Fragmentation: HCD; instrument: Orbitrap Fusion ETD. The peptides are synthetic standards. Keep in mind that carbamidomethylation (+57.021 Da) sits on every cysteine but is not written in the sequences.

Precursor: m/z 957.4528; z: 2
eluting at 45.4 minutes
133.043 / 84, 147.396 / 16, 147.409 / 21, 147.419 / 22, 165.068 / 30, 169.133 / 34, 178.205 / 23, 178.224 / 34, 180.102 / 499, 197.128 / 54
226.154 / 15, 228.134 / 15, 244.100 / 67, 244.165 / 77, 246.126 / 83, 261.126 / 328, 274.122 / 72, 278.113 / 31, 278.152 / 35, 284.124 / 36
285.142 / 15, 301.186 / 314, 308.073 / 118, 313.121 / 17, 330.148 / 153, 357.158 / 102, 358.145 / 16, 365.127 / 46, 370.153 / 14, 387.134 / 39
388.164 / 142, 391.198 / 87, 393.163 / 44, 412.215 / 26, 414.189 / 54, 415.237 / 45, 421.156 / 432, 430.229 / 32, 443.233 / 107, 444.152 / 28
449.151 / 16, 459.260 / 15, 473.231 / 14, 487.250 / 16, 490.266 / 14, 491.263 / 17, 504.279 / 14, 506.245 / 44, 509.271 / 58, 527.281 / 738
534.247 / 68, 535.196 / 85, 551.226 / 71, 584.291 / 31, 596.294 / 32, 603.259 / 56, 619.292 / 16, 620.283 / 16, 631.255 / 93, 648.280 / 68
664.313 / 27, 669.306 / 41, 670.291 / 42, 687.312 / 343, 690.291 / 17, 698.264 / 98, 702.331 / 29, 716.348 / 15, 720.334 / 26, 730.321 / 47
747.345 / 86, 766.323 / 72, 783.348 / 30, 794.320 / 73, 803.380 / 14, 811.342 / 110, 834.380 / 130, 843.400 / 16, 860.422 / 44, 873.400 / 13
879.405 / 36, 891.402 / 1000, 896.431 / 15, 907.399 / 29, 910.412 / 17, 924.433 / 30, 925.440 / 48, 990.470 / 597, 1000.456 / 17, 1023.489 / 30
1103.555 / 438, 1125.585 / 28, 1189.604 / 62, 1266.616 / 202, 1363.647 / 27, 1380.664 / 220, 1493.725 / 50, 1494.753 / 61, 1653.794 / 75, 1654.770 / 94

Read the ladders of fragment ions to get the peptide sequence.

Precursor at m/z 957.4528 and 2+, hence neutral mass 1912.891 Da.

Stepping through the y ions from the C-terminus, beginning from water plus a proton (19.018):
y2 244.165: +225.147 = a gap that fits K + P (order open)
y3 301.186: +57.021 = G
y4 430.229: +129.043 = E
y5 527.281: +97.052 = P
y6 687.312: +160.031 = C(+57.02)
y7 834.380: +147.068 = F
y8 891.402: +57.022 = G
y9 990.470: +99.068 = V
y10 1103.555: +113.085 = L/I
y11 1266.616: +163.061 = Y
y12 1380.664: +114.048 = N
From the last y ion up to MH+: 533.23 = a stretch that the mass alone does not identify

Starting from a proton (1.007), the b series reads from the N-terminus:
b2 261.126: +260.119 = a gap that fits L/I + M(+15.99), or P + Y (order open)
b3 421.156: +160.030 = C(+57.02)
b5 648.280: +227.124 = a gap that fits A + R, or L/I + N, or Q + V (order open)
b6 811.342: +163.062 = Y
b7 924.433: +113.091 = L/I
b8 1023.489: +99.056 = V

The complement of y 1380.664 lies 113.09 from b 421.156: L/I

The steps fix [260.119]CLNYLVGFCPEG[225.147], where a mass stands for residues that they leave open. Leu and Ile weigh the same, so both are written L.

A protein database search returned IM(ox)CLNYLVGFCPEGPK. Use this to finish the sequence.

IM(ox) accounts for the 260.119 gap (calc. 260.119).
PK accounts for the 225.147 gap (calc. 225.148).
Total: 1912.889 Da calculated, 1912.891 Da from the precursor.

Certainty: very high, 99%
Assigned peaks: 133.043 -> immonium C(cam), 197.128 -> b2-64, 226.154 -> y2-18, 228.134 -> int LN, 244.165 -> y2, 246.126 -> int CL-28, 261.126 -> b2, 274.122 -> int CL, 278.113 -> int NY, 284.124 -> int PEG, 301.186 -> y3, 308.073 -> int M(ox)C, 357.158 -> b3-64, 365.127 -> int GFC, 387.134 -> int CPE, 388.164 -> int CLN, 391.198 -> int LNY, 393.163 -> a3, 412.215 -> y4-18, 421.156 -> b3, 430.229 -> y4, 444.152 -> int CPEG, 490.266 -> int NYLV, 504.279 -> int LNYL, 509.271 -> y5-18, 527.281 -> y5, 535.196 -> int M(ox)CLN, 551.226 -> int CLNY, 584.291 -> b5-64, 620.283 -> a5, 631.255 -> b5-17, 648.280 -> b5, 669.306 -> y6-18, 670.291 -> y6-17, 687.312 -> y6, 747.345 -> b6-64, 783.348 -> a6, 794.320 -> b6-17, 811.342 -> b6, 834.380 -> y7, 860.422 -> b7-64, 891.402 -> y8, 896.431 -> a7, 907.399 -> b7-17, 924.433 -> b7, 925.440 -> p-64^2+, 990.470 -> y9, 1023.489 -> b8, 1103.555 -> y10, 1266.616 -> y11, 1380.664 -> y12